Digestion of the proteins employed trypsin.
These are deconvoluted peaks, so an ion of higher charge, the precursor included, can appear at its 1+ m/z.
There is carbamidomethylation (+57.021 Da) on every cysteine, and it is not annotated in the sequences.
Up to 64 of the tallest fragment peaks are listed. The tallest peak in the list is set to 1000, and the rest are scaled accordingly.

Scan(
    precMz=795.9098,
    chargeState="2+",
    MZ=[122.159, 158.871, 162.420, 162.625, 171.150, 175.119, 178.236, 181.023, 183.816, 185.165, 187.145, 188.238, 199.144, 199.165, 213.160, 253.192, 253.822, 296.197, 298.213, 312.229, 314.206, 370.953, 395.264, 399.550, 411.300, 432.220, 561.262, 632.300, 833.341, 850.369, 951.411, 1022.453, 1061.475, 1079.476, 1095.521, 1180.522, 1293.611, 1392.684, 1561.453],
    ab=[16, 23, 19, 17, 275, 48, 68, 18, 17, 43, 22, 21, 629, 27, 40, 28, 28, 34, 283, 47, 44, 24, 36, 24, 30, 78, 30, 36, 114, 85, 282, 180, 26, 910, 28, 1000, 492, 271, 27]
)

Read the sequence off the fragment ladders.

Precursor record: m/z 795.9098 | charge 2+ | neutral mass 1589.805 Da.

Stepping through the y ions from the C-terminus, beginning from water plus a proton (19.018):
y1 175.119: +156.101 = R
y3 432.220: +257.101 = a gap that could be A + W, or C(+57.02) + P, or E + Q
y4 561.262: +129.042 = E
y5 632.300: +71.038 = A
y(n) 850.369: +218.069 = a gap that could be A + M(+15.99), or M + S
y(n) 951.411: +101.042 = T
y(n) 1022.453: +71.042 = A
y(n) 1079.476: +57.023 = G
y(n) 1180.522: +101.046 = T
y(n) 1293.611: +113.089 = L/I
y(n) 1392.684: +99.073 = V
Going from the last y ion to the whole peptide (MH+): 198.13 = maybe V + V

Series: b; read from: N-terminus; start: a proton (1.007):
b2 199.144: +198.137 = maybe V + V
b3 298.213: +99.069 = V
b4 411.300: +113.087 = L/I

The steps fix [198.137]VLTGAT[218.069]AE[257.101]R, where a mass stands for residues that they leave open. L stands for leucine or isoleucine, which have the same mass.

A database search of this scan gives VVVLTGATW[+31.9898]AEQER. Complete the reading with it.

- VV: calculated 198.137, observed 198.137
- W[+31.9898]: calculated 218.069, observed 218.069
- QE: calculated 257.101, observed 257.101
The whole peptide comes to 1589.805 Da, against 1589.805 measured.

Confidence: 90%
Labelled peaks:
- a2+, 171.150
- y1+, 175.119
- int. VL-CO, 185.165
- b2+, 199.144
- int. VL, 213.160
- int. VLT-H2O, 296.197
- b3+, 298.213
- int. VVL, 312.229
- int. VLT, 314.206
- b4+, 411.300
- y3+, 432.220
- y4+, 561.262
- y5+, 632.300
- y6-NH3+, 833.341
- y6+, 850.369
- y7+, 951.411
- y8+, 1022.453
- y9+, 1079.476
- y10+, 1180.522
- y11+, 1293.611
- y12+, 1392.684